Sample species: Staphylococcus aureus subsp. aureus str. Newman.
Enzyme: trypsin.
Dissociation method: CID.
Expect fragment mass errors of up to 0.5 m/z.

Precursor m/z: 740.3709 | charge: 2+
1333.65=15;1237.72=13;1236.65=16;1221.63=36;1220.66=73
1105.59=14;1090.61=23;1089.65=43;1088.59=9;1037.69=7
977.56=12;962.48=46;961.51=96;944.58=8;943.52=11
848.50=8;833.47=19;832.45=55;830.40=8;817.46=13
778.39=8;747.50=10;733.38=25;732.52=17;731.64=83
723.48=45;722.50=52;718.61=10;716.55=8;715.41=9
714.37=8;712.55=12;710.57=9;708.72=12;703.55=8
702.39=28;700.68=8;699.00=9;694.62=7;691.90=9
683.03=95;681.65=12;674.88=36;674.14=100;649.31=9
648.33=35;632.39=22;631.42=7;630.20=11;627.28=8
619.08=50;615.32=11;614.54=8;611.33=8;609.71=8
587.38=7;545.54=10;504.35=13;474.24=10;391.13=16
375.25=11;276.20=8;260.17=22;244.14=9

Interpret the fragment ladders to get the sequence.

The precursor ion at m/z 740.3709 carries charge 2+, so its neutral mass is 1478.727 Da.

Starting from water plus a proton (19.018), the y series reads from the C-terminus:
y2 260.17: +241.15 = a gap that may be K/Q + L/I (this step gives no order)
y3 375.25: +115.08 = D
y4 504.35: +129.10 = E
y5 632.39: +128.04 = K/Q
y6 733.38: +100.99 = T
y7 832.45: +99.07 = V
y8 961.51: +129.06 = E
y9 1089.65: +128.14 = K/Q
y10 1236.65: +147.00 = F
What remains between the final y ion and the whole peptide (MH+)? 243.08 = a gap that may be D + K/Q, or E + N, or G + W, or R + S (this step gives no order)

Start at 1.007 (a proton) and follow the b series from the N-terminus:
b2 244.14: +243.13 = a gap that may be D + K/Q, or E + N, or G + W, or R + S (this step gives no order)
b3 391.13: +146.99 = F
b5 648.33: +257.20 = a gap that may be A + W, or C(+57.02) + P, or E + K/Q, or R + T (this step gives no order)
b6 747.50: +99.17 = V
b7 848.50: +101.00 = T
b9 1105.59: +257.09 = a gap that may be A + W, or C(+57.02) + P, or E + K/Q, or R + T (this step gives no order)
b10 1220.66: +115.07 = D
b11 1333.65: +112.99 = L/I
Mass difference, last b ion to MH+ minus H2O: 128.07 = K/Q

Putting the steps together: [gap 243.13]F(K/Q)EVT(K/Q)EDL(K/Q). This is not a full sequence. Mass does not tell L from I, so L stands for either.

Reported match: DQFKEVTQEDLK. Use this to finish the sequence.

243.13: DQ, 243.086 by calculation
Whole peptide: calculated 1478.725 Da, measured 1478.727.

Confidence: 0.99
Fragment annotation:
m/z 260.17: y2
m/z 375.25: y3
m/z 504.35: y4
m/z 632.39: y5
m/z 733.38: y6
m/z 832.45: y7
m/z 961.51: y8
m/z 1089.65: y9
m/z 545.54: y9(2+)
m/z 1236.65: y10
m/z 619.08: y10(2+)
m/z 683.03: y11(2+)
m/z 244.14: b2
m/z 391.13: b3
m/z 648.33: b5
m/z 747.50: b6
m/z 848.50: b7
m/z 1105.59: b9
m/z 1220.66: b10
m/z 1333.65: b11
m/z 615.32: y5-NH3
m/z 715.41: y6-H2O
m/z 943.52: y8-H2O
m/z 830.40: b7-H2O
m/z 1088.59: b9-NH3
m/z 731.64: p-H2O(2+)
m/z 649.31: b5 iso1
m/z 833.47: y7 iso1
m/z 962.48: y8 iso1
m/z 1090.61: y9 iso1
m/z 1221.63: b10 iso1
m/z 1237.72: y10 iso1